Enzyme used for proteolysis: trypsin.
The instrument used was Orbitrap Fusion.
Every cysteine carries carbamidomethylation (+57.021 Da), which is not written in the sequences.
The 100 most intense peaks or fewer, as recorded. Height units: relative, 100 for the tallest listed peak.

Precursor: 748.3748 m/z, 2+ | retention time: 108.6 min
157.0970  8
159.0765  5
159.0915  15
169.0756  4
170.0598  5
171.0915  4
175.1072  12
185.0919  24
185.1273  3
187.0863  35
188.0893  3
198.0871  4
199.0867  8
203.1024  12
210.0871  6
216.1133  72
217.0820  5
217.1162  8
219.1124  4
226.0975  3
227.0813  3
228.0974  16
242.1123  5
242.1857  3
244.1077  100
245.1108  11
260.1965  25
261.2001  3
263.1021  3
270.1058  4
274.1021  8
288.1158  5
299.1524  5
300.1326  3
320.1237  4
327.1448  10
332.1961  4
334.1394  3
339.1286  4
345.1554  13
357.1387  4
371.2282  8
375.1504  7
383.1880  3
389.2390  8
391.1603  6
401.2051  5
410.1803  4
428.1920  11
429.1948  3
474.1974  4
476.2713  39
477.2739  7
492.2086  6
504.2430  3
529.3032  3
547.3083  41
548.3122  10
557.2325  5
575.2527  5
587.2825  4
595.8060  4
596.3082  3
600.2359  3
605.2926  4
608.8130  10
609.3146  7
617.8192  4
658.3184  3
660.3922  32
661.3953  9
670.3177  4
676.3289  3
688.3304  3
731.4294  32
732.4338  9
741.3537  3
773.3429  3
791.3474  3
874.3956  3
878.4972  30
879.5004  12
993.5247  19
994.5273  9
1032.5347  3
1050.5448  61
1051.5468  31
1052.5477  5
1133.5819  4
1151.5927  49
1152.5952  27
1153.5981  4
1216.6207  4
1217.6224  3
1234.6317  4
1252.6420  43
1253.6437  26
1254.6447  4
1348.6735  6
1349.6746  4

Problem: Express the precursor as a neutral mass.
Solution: Take the m/z, subtract 1.00728, multiply what remains by 2, and you get 1494.735 Da.

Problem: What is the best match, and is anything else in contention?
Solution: GWTTGDFALASELK
Est. probability: 99%

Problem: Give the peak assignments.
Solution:
y2+	260.1965
y3+	389.2390
y4+	476.2713
y5+	547.3083
y6+	660.3922
y7+	731.4294
y8+	878.4972
y9+	993.5247
y10+	1050.5448
y11+	1151.5927
y12+	1252.6420
b2+	244.1077
b3+	345.1554
y2-H2O+	242.1857
y3-H2O+	371.2282
y10-H2O+	1032.5347
y11-H2O+	1133.5819
y12-H2O+	1234.6317
y12-H2O++	617.8192
b2-H2O+	226.0975
b3-H2O+	327.1448
b4-H2O+	428.1920
b6-H2O+	600.2359
a2+	216.1133
int. TG	159.0765
int. TT-CO	175.1072
int. TT-H2O	185.0919
int. AL	185.1273
int. TT	203.1024
int. SE	217.0820
int. FA	219.1124
int. DF	263.1021
int. TGD	274.1021
int. GDF	320.1237
int. FAL	332.1961
int. DFA	334.1394
int. TTGD	375.1504
int. GDFA	391.1603
int. LASE	401.2051
immonium W	159.0915
a2+ isotope	217.1162
b2+ isotope	245.1108
y2+ isotope	261.2001
b4-H2O+ isotope	429.1948
y4+ isotope	477.2739
y5+ isotope	548.3122
y6+ isotope	661.3953
y7+ isotope	732.4338
y8+ isotope	879.5004
y9+ isotope	994.5273
y10+ isotope	1051.5468
y10+ 2nd isotope	1052.5477
y11+ isotope	1152.5952
y11+ 2nd isotope	1153.5981
y12+ isotope	1253.6437
y12+ 2nd isotope	1254.6447

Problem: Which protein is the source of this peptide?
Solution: TRAP transporter solute receptor, TAXI family (SPO2187, Q5LRE3, Ruegeria pomeroyi), residues 174 to 187.

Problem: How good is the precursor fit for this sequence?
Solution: The computed m/z is 748.3750; the error is therefore -0.3 ppm.

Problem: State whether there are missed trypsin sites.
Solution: No, none.

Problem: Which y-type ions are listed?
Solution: y2, y3, y4, y5, y6, y7, y8, y9, y10, y11 and y12.